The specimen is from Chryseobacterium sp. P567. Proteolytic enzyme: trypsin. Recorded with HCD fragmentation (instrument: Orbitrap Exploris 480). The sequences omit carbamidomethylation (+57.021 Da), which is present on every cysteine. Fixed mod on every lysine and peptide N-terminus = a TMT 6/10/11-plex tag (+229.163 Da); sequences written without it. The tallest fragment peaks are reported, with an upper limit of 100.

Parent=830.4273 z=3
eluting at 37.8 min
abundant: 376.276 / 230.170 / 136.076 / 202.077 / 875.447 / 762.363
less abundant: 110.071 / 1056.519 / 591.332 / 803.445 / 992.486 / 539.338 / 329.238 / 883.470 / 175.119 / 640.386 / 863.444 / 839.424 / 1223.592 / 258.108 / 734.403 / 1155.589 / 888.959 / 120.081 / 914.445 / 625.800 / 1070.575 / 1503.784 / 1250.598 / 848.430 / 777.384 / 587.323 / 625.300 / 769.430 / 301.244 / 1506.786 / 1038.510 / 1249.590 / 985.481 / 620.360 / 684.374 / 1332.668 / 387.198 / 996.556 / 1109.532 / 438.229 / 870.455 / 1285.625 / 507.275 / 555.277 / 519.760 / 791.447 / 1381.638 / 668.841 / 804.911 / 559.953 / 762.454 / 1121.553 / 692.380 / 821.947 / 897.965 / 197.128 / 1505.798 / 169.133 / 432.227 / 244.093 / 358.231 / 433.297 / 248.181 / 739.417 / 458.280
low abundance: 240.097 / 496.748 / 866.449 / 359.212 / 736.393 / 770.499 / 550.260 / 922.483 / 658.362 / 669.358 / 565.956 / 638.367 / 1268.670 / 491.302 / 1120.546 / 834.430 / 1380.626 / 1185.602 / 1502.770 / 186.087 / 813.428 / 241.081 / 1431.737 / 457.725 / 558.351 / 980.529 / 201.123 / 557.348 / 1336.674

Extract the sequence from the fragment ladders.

From precursor m/z 830.4273 and charge 3+, the neutral mass comes to 2488.260 Da.

In the y series, reading runs from the C-terminus and begins at water plus a proton (19.018):
y1 376.276: +357.258 = K(+229.16)
y2 539.338: +163.062 = Y
y3 640.386: +101.048 = T
y4 769.430: +129.044 = E
y5 883.470: +114.040 = N
y6 996.556: +113.086 = L/I
Mass difference, last y ion to MH+: 1492.71 = a stretch of undetermined residues

The b ladder begins at 1.007 (a proton) and is read from the N-terminus:
b2 507.275: +506.268 = possibly N + Y, after taking off the terminal +229.16 (order not shown)
b3 620.360: +113.085 = L/I
b4 734.403: +114.043 = N
b5 863.444: +129.041 = E
b6 992.486: +129.042 = E
b7 1120.546: +128.060 = Q
b8 1249.590: +129.044 = E
b9 1380.626: +131.036 = M

b 1380.626 plus y 996.556 differs from the neutral mass plus two protons by 113.09 = L/I

So far the sequence reads <506.268>LNEEQEMLLNETYK, with masses in place of the unread parts. Leu and Ile weigh the same, so both are written L.

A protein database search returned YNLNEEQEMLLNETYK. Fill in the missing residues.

506.268: [+229.1629]-YN, 506.269 by calculation
The whole peptide comes to 2488.256 Da, against 2488.260 measured.

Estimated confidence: high
Assigned peaks: 376.276: y1 | 230.170: tag ion | 136.076: imm Y | 992.486: b6 | 539.338: y2 | 883.470: y5 | 640.386: y3 | 863.444: b5 | 734.403: b4 | 1250.598: b8 iso1 | 769.430: y4 | 1249.590: b8 | 620.360: b3 | 996.556: y6 | 507.275: b2 | 1381.638: b9 iso1 | 804.911: y11-18(2+) | 866.449: y5-17 | 1120.546: b7 | 1380.626: b9